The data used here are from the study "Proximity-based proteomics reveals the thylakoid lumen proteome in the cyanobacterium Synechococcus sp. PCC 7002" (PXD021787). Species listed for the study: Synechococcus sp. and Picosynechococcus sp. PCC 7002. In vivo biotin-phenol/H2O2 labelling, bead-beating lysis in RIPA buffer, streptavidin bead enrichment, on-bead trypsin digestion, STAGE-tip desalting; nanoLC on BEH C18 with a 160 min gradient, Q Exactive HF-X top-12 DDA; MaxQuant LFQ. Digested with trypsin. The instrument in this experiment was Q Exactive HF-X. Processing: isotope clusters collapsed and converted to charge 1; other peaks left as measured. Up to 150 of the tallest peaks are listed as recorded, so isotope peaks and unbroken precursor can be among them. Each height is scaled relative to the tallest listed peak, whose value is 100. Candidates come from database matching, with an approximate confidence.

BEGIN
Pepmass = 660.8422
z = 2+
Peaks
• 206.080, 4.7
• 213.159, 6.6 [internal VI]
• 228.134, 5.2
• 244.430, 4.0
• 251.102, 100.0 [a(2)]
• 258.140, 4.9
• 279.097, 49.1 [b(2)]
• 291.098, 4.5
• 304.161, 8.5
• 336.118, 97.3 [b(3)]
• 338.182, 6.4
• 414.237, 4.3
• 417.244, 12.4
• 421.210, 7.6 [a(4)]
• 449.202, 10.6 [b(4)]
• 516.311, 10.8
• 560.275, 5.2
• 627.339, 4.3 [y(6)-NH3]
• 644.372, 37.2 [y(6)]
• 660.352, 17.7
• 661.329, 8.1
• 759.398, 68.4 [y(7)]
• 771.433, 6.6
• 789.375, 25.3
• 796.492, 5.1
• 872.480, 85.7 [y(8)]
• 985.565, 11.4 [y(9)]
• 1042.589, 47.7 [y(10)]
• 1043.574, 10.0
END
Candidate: DYGLIDRVIEGA
Confidence: 0.90
Formula: C58H93N15O20
Error: -1.7 ppm
Explained intensity: 79%
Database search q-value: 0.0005
From protein: ATP-dependent Clp protease proteolytic subunit (clpP, A0ABT6F0R2)
Residues: 185-196